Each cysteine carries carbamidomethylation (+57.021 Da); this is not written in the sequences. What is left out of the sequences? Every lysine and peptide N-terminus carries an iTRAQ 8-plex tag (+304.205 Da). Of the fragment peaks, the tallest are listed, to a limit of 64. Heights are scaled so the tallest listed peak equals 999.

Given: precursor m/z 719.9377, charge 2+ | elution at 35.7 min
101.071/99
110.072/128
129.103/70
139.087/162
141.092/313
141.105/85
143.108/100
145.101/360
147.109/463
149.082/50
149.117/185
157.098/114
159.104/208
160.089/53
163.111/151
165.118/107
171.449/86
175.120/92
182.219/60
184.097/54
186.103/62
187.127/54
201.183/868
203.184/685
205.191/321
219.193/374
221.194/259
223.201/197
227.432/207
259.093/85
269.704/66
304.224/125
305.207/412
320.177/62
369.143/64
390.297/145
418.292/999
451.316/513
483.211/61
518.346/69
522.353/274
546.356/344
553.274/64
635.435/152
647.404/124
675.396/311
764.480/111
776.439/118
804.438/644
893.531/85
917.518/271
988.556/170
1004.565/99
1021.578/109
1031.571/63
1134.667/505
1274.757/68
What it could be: {"LQEELAK": "50%", "LQEEIAK": "50%"}
I/L variants: identical fragment masses.
Neutral mass: 1437.861 Da
Explained peaks for the first candidate:
451.316  y1
522.353  y2
635.435  y3
764.480  y4
893.531  y5
1021.578  y6
418.292  b1
546.356  b2
675.396  b3
804.438  b4
917.518  b5
988.556  b6
1004.565  y6-NH3
390.297  a1
647.404  a3
776.439  a4
101.071  Imm-Q

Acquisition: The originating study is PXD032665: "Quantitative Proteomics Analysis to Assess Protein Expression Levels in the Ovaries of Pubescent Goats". The sample was prepared from Capra hircus. Experimental condition: strain: Anhui white goat; material: ovary; itraq mix: prepubertal and pubertal ovaries. Peptides were produced with trypsin as the protease. MS used: Q Exactive HF.